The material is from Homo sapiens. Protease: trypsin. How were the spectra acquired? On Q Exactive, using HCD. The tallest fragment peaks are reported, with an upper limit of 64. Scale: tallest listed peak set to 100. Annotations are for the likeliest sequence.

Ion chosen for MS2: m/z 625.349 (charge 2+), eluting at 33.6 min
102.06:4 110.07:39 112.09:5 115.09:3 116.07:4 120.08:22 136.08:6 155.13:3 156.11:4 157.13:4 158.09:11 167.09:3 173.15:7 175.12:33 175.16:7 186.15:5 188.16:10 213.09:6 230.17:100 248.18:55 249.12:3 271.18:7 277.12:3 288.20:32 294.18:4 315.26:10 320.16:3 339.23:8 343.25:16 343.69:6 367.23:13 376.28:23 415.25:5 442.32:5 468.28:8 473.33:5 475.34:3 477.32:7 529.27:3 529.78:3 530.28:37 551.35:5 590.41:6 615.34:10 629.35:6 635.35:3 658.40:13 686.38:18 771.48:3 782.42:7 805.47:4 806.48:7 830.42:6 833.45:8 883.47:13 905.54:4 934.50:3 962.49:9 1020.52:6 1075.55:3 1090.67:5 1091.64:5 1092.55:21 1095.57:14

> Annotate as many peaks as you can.
175.12 y1 +R | 288.20 y2 +L | 635.35 y5 +AFE | 782.42 y6 +F | 883.47 y7 +T | 367.23 b1 +[TMT6plex]-H | 468.28 b2 +T | 615.34 b3 +F | 686.38 b4 +A | 343.69 b4++ | 833.45 b5 +F | 962.49 b6 +E | 158.09 y1-NH3 | 271.18 y2-NH3 | 339.23 a1 | 934.50 a6 | 320.16 internal TFA | 102.06 imm E | 110.07 imm H | 112.09 imm R-NH3 | 120.08 imm F | 230.17 cleaved tag

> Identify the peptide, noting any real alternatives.
[TMT6plex]-HTFAFELR
P(correct): 0.99
Another precursor seems to contribute: [TMT6plex]-LVTDLTK[TMT6plex] (2+, m/z 624.40): 376.28 y1 | 442.32 b2 | 477.32 y2 | 590.41 y3 | 658.40 b4 | 771.48 b5 | 806.48 y5